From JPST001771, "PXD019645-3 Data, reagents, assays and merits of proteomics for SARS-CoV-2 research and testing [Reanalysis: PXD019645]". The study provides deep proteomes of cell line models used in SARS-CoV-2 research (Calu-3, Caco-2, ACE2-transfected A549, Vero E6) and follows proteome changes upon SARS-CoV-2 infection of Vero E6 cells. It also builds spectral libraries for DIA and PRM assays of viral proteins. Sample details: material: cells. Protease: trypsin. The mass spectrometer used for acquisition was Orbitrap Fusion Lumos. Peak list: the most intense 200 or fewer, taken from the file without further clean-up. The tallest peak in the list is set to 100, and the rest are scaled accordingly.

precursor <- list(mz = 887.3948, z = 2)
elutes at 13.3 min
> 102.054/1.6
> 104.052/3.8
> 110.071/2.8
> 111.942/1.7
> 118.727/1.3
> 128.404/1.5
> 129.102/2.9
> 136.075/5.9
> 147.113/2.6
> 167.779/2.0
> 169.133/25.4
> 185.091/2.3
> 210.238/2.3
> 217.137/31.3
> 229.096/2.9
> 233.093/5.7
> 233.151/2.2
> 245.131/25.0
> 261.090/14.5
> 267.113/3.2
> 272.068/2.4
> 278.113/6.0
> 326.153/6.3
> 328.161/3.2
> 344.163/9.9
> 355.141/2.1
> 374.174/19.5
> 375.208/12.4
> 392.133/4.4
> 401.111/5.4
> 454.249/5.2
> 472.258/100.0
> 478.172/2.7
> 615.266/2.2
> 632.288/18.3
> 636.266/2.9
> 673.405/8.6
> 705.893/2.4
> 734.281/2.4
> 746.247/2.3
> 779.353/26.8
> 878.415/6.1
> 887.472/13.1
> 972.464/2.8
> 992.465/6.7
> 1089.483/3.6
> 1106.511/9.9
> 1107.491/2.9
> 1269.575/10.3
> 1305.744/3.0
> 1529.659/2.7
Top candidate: LMEMYNNVFC(+57.02)PPMK, 0.99
Modified residues: carbamidomethylation on C10 | Theoretical neutral mass: 1772.7758 Da | Share of listed intensity explained: 74% | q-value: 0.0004 | Neutral mass: 1772.775 Da
Identified fragments: imm(E) 102.054, imm(M) 104.052, y1-H2O 129.102, imm(Y) 136.075, y1 147.113, a2 217.137, int(ME-CO) 233.093, b2 245.131, int(ME) 261.090, int(YN) 278.113, int(PPM) 326.153, int(NNV) 328.161, int(C(+57.02)PP) 355.141, b3 374.174, y3 375.208, int(MEM) 392.133, y4-H2O 454.249, y4 472.258, y5-NH3 615.266, y5 632.288, y6 779.353, y8 992.465, y9-NH3 1089.483, y9 1106.511, y10 1269.575, y12 1529.659